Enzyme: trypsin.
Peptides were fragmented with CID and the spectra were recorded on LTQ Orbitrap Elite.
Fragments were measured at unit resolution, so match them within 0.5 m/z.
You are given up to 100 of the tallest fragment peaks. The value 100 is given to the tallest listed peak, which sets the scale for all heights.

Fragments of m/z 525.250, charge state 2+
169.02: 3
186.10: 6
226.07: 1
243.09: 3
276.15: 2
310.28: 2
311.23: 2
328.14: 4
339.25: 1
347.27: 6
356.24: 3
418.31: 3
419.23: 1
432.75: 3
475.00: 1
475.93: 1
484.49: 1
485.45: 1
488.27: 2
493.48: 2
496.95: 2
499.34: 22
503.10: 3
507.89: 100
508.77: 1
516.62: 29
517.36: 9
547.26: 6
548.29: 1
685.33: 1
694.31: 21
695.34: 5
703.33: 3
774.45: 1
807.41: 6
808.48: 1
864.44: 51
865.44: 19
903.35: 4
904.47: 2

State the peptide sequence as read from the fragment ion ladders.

The precursor appears at m/z 525.250 with charge 2+; its neutral mass is 1048.485 Da.

The y series goes from the C-terminus, and its starting value is water plus a proton (19.018):
y2 276.15: +257.13 = a gap that fits A + W, or E + K/Q, or R + T (order open)
y3 347.27: +71.12 = A
y4 418.31: +71.04 = A
y5 547.26: +128.95 = E
y6 694.31: +147.05 = a mass that would fit F, or M(+15.99)
y7 807.41: +113.10 = L/I
y8 864.44: +57.03 = G
Step from the final y ion to the whole peptide (MH+): 185.05 = a gap that fits A + N, or G + K/Q (order open)

b-ion series, N-terminus onward, starting at 1.007 (a proton):
b2 186.10: +185.09 = a gap that fits A + N, or G + K/Q (order open)
b3 243.09: +56.99 = G
b4 356.24: +113.15 = L/I
b5 503.10: +146.86 = a mass that would fit F, or M(+15.99)
b7 703.33: +200.23 = a gap that fits A + E, or C + P, or L/I + S, or T + V (order open)
b9 903.35: +200.02 = a gap that fits A + E, or C + P, or L/I + S, or T + V (order open)
Interval from the last b ion to the full peptide (MH+ less H2O): 128.13 = K/Q

From b 903.35, y 276.15 and the neutral mass: 129.00 = E

What the steps support is <185.09>GL<146.86>EAAE(K/Q); they leave the rest open. Read L as L or I.

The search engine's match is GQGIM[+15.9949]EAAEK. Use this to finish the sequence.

Gap 185.09 -> GQ (185.080)
Gap 146.86 -> M[+15.9949] (147.035)
The peptide's calculated mass is 1048.486 Da.

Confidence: 0.99
Fragment matches: 864.44 -> y8; 694.31 -> y6; 865.44 -> y8 M+1; 186.10 -> b2; 547.26 -> y5; 807.41 -> y7; 347.27 -> y3; 695.34 -> y6 M+1; 903.35 -> b9; 328.14 -> a4; 243.09 -> b3; 503.10 -> b5; 703.33 -> b7; 169.02 -> b2-NH3; 432.75 -> y8++; 356.24 -> b4; 418.31 -> y4; 496.95 -> y9++; 276.15 -> y2; 904.47 -> b9 M+1; 548.29 -> y5 M+1; 226.07 -> b3-NH3; 808.48 -> y7 M+1; 685.33 -> b7-H2O